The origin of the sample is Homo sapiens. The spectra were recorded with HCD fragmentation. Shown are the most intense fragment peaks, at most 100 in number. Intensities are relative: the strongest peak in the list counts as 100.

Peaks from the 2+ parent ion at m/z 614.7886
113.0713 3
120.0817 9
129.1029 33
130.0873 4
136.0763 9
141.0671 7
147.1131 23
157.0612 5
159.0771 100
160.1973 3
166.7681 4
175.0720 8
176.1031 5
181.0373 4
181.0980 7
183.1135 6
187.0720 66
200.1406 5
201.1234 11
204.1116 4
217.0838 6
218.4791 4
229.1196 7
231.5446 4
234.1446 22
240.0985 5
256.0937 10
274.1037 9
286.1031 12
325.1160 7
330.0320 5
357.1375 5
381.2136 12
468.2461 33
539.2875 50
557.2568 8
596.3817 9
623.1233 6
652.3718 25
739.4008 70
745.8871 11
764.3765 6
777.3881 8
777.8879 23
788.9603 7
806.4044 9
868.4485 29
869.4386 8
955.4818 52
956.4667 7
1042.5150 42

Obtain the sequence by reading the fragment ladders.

The precursor, m/z 614.7886 with charge state 2+, has neutral mass 1227.563 Da.

Take water plus a proton (19.018) as the start and read the y series from the C-terminus:
y1 147.1131: +128.0953 = K
y2 234.1446: +87.0315 = S
y3 381.2136: +147.0690 = F
y4 468.2461: +87.0325 = S
y5 539.2875: +71.0414 = A
y6 652.3718: +113.0843 = L/I
y7 739.4008: +87.0290 = S
y8 868.4485: +129.0477 = E
y9 955.4818: +87.0333 = S
y10 1042.5150: +87.0332 = S
Final y -> MH+: 186.05 = a gap, perhaps A + D, or E + G

b ions, from the N-terminus, starting at a proton (1.007):
b ion 187.0720: +186.0647 = a gap, perhaps W, or A + D, or E + G
b ion 274.1037: +87.0317 = S

Reading, N- to C-terminus: [186.0647]SSESLASFSK (unresolved stretches are given as masses). L = Leu or Ile.

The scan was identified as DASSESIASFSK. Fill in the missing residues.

The gap of 186.0647 is DA, calculated 186.064.
Peptide mass: 1227.562 Da (calculated).

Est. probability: 0.99
Peak annotations:
m/z 147.11: y1 +K
m/z 234.14: y2 +S
m/z 381.21: y3 +F
m/z 468.25: y4 +S
m/z 539.29: y5 +A
m/z 652.37: y6 +I
m/z 739.40: y7 +S
m/z 868.45: y8 +E
m/z 955.48: y9 +S
m/z 1042.52: y10 +S
m/z 187.07: b2 +DA
m/z 274.10: b3 +S
m/z 129.10: y1-H2O
m/z 130.09: y1-NH3
m/z 256.09: b3-H2O
m/z 159.08: a2
m/z 157.06: internal SS-H2O
m/z 175.07: internal SS
m/z 183.11: internal SI-H2O
m/z 201.12: internal SI
m/z 217.08: internal SE
m/z 120.08: imm F